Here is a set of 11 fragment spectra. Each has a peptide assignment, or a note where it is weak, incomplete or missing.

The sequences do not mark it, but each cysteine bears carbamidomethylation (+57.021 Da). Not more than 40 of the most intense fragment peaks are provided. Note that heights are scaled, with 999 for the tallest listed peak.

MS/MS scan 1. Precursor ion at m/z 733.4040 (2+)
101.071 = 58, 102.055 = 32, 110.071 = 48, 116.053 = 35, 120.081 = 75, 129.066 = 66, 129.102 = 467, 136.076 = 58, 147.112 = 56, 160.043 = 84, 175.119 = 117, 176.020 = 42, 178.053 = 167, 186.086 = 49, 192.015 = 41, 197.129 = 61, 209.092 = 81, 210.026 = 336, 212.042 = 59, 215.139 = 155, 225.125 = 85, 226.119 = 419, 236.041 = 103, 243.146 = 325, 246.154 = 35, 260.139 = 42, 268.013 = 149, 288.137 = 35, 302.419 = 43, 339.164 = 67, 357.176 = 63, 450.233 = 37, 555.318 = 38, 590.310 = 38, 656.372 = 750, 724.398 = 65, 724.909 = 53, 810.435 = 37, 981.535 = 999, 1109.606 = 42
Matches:
1) ELNKPLDPAEIAR (prob. 0.85)
Chemical formula: C64H108N18O21; Matched intensity: 50%; Stretches of unproven order: E1-N3, P5-D7, P8-I11
Interpreted peaks: 175.119 is y1, 246.154 is y2, 656.372 is y6, 981.535 is y9, 555.318 is y10(2+), 357.176 is b3, 810.435 is b7, 225.125 is b2-H2O, 339.164 is b3-H2O, 102.055 is a1, 215.139 is a2, 724.398 is precursor-H2O(2+), 243.146 is NK internal

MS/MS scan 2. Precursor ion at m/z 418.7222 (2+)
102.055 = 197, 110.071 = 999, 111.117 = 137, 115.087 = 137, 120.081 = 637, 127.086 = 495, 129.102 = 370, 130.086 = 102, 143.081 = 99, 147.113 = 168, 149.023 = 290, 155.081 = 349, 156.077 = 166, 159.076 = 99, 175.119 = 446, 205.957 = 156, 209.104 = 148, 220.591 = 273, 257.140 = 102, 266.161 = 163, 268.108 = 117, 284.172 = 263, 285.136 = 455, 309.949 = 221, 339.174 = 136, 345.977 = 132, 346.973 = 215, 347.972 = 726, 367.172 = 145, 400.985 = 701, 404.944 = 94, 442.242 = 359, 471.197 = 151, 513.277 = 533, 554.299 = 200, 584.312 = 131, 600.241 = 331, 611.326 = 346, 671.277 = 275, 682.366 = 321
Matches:
1) GPAGPQGPR (prob. 0.70)
Interpreted peaks: 175.119 is y1, 554.299 is y5, 611.326 is y6, 682.366 is y7, 155.081 is b2, 127.086 is a2

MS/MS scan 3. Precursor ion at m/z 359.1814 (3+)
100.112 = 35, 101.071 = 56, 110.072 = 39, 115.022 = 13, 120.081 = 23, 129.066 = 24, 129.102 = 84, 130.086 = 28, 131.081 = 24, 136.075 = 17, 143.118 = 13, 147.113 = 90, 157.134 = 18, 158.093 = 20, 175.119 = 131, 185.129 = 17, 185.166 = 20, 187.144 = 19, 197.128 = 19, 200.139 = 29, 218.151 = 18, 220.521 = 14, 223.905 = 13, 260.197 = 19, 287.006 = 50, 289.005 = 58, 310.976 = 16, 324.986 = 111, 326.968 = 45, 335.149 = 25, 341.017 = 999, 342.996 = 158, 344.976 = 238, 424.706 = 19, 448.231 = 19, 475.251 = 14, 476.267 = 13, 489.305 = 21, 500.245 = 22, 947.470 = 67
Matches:
1) GAVRDELCR (prob. 0.80)
Interpreted peaks: 175.119 is y1, 335.149 is y2, 448.231 is y3, 424.706 is y6(2+), 947.470 is y7, 129.066 is b2, 158.093 is y1-NH3, 101.071 is a2, 200.139 is a3

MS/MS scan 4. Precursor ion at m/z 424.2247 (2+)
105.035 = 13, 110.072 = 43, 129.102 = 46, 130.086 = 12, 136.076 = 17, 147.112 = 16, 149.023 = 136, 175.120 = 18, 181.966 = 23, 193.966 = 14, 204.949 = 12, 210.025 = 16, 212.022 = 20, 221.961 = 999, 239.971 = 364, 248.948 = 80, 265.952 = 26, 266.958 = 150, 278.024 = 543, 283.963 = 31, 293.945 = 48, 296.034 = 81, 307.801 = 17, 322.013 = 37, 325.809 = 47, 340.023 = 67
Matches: not identified

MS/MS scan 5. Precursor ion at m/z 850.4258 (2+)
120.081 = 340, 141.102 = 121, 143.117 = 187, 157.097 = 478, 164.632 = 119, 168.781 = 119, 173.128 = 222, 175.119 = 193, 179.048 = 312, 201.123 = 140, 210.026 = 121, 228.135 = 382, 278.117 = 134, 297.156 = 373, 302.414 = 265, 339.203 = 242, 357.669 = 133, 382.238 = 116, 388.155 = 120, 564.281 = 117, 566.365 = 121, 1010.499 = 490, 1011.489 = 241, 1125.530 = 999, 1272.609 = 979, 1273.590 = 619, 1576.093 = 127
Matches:
1) VGASIFDSAQSFAMIR (prob. 0.90)
Chemical formula: C75H118N20O23S; Matched intensity: 59%; Stretches of unproven order: V1-G2, S4-I5, S8-I15
Interpreted peaks: 175.119 is y1, 1010.499 is y9, 1125.530 is y10, 1272.609 is y11, 157.097 is b2, 228.135 is b3, 297.156 is b4-H2O, 173.128 is SI-CO internal, 201.123 is SI internal, 120.081 is immonium F

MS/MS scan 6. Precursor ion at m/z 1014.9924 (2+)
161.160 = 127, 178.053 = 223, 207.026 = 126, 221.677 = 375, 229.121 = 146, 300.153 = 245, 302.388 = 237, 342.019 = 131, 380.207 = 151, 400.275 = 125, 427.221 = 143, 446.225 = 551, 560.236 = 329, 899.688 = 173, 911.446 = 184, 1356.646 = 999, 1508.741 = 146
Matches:
1) EMLDALPSLEGQLADPDSK (prob. 0.60)
Interpreted peaks: 446.225 is y4, 1356.646 is y13, 560.236 is b5, 300.153 is LDA internal, 427.221 is PSLE internal

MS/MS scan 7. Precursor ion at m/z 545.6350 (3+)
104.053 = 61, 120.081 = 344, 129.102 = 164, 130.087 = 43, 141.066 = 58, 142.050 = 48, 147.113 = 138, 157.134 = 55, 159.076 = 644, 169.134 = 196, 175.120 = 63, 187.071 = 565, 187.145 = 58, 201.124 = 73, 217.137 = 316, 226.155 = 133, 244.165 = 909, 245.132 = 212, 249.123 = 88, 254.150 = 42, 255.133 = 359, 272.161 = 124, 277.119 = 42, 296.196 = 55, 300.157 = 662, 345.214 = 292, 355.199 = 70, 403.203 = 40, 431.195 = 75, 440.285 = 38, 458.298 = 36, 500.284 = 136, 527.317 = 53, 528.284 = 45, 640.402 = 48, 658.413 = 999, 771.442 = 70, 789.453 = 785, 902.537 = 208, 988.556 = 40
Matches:
1) FETLGVNFVKPLDR (prob. 0.60)
Interpreted peaks: 175.120 is y1, 500.284 is y4, 988.556 is y8, 277.119 is b2, 249.123 is a2, 120.081 is immonium F

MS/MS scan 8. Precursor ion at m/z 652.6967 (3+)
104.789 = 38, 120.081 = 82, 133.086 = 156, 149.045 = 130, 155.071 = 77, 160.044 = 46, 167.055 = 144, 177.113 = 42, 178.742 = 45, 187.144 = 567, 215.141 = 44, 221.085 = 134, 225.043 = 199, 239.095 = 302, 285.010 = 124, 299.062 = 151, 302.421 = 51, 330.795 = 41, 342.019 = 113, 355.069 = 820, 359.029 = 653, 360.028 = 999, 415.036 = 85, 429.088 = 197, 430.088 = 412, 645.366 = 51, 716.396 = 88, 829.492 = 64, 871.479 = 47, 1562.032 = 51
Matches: unidentified

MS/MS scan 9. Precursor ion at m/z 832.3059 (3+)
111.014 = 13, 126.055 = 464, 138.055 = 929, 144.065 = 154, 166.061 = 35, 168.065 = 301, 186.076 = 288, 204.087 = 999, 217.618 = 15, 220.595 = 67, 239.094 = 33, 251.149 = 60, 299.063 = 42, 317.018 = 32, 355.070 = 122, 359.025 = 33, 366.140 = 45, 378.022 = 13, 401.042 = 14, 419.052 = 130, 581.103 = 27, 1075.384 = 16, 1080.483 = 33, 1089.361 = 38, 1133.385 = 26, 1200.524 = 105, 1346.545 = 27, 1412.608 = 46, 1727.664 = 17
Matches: unassigned

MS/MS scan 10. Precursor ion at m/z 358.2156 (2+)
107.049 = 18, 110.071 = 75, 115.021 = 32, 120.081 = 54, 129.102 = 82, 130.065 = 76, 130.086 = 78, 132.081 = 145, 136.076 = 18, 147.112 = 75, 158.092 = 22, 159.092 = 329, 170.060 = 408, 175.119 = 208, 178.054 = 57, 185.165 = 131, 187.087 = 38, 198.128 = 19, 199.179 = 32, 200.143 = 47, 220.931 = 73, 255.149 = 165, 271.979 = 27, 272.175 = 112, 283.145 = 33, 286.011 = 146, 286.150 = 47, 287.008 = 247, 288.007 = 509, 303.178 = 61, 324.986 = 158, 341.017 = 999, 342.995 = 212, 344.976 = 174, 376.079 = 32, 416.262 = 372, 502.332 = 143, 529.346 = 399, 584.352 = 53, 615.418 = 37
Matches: no peptide assigned

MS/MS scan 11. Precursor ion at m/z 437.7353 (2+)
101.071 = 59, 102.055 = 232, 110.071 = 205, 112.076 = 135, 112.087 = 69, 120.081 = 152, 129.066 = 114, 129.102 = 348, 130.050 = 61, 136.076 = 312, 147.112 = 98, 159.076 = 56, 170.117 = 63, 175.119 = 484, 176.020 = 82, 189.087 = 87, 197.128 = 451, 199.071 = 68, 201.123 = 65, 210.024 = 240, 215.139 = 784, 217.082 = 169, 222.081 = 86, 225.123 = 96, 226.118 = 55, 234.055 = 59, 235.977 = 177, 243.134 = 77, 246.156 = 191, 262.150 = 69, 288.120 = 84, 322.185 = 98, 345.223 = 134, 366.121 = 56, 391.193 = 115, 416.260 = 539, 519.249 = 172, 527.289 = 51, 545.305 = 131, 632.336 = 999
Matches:
1) EISEAVAR (prob. 0.98)
Chemical formula: C36H63N11O14; Matched intensity: 57%; Stretches of unproven order: E1-I2
Interpreted peaks: 175.119 is y1, 246.156 is y2, 345.223 is y3, 416.260 is y4, 545.305 is y5, 632.336 is y6, 243.134 is b2, 527.289 is y5-H2O, 225.123 is b2-H2O, 102.055 is a1, 215.139 is a2, 189.087 is SE-CO internal, 199.071 is SE-H2O internal, 201.123 is IS internal, 217.082 is SE internal, 288.120 is SEA internal, 112.087 is immonium R-NH3

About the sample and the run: The proteins underwent trypsin digestion. For these measurements the instrument was Orbitrap Fusion. Multiply charged fragments may be listed at their singly charged m/z, since the data were charge-deconvoluted.